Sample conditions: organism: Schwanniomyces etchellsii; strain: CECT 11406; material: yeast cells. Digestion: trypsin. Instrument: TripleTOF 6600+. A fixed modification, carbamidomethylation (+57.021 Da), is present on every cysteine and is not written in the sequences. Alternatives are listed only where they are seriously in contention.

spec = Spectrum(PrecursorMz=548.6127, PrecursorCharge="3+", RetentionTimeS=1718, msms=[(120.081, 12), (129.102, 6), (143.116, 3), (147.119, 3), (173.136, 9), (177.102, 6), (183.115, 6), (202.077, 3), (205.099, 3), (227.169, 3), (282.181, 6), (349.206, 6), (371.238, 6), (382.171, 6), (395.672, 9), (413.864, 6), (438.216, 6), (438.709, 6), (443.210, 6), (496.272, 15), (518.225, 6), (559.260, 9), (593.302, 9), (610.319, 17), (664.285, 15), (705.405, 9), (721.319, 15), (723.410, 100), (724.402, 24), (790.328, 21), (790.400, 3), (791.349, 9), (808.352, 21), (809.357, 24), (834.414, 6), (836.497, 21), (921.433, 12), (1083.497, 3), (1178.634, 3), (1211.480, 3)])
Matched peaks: 120.081 is Imm-F, 129.102 is y(1)-H2O, 177.102 is GF-CO internal, 205.099 is GF internal, 349.206 is y(3), 395.672 is b(8)-H2O++, 496.272 is y(4), 593.302 is y(5)-NH3, 610.319 is y(5), 664.285 is b(6), 705.405 is y(6)-H2O, 721.319 is b(7), 723.410 is y(6), 790.328 is b(8)-H2O, 808.352 is b(8), 836.497 is y(7), 921.433 is b(9)
Putative peptide: GRDMGFGSILNFTTK [0.99]
Modifications: none
Matched intensity: 66%
Cleavages seen: 7 of 14
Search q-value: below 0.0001
Residues the ladder does not order: G1-F6, T13-K15